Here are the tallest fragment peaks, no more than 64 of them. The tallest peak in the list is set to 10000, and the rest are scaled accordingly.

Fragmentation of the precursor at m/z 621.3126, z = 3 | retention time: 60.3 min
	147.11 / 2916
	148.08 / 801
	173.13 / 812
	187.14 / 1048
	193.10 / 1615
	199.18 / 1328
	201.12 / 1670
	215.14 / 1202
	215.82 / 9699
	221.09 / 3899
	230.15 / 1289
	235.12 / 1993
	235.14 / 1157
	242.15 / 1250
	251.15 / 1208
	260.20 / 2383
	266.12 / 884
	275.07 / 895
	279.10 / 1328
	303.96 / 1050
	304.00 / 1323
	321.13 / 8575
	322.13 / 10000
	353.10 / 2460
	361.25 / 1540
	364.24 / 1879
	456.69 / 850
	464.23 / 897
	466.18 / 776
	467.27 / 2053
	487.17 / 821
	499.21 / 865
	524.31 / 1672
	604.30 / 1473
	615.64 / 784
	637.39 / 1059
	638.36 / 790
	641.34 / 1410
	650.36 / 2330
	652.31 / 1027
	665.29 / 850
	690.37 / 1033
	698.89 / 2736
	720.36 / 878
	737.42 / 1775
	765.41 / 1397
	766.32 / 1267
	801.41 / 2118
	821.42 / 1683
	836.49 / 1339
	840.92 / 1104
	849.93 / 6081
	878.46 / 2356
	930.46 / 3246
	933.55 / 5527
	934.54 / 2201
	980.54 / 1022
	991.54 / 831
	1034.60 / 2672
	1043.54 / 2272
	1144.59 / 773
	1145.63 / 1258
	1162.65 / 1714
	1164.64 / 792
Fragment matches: 147.11 -> y1 | 193.10 -> a2 | 221.09 -> b2 | 260.20 -> y2 | 361.25 -> y3 | 456.69 -> b8-17^2+ | 464.23 -> int PHQT | 466.18 -> b4 | 467.27 -> y8^2+ | 524.31 -> y4 | 615.64 -> precursor-17^3+ | 637.39 -> y5 | 641.34 -> y11-18^2+ | 650.36 -> y11^2+ | 690.37 -> y12-17^2+ | 698.89 -> y12^2+ | 821.42 -> y14^2+ | 836.49 -> y7 | 840.92 -> y15-18^2+ | 849.93 -> y15^2+ | 933.55 -> y8 | 1034.60 -> y9 | 1145.63 -> y10-17 | 1162.65 -> y10
Possible sequences:
  YGMNPHQTPAQLYTLK (99%)
PTMs: none; Calculated monoisotopic mass: 1860.9193 Da; Explained intensity: 39%; Bond coverage: 13 of 15; Protein: Bifunctional purine biosynthesis protein ATIC (ATIC, Q0VCK0); Position in protein: 208-223; Organism: Bos taurus; Residues whose order the peaks leave open: M3-N4, A10-Q11

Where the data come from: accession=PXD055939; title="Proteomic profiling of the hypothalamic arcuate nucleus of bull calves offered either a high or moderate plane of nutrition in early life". The biological source of the sample is Bos taurus. Experimental condition: material: hypothalamic arcuate nucleus. The proteins had been digested by trypsin. Spectra were acquired by HCD fragmentation; the instrument was Q Exactive HF.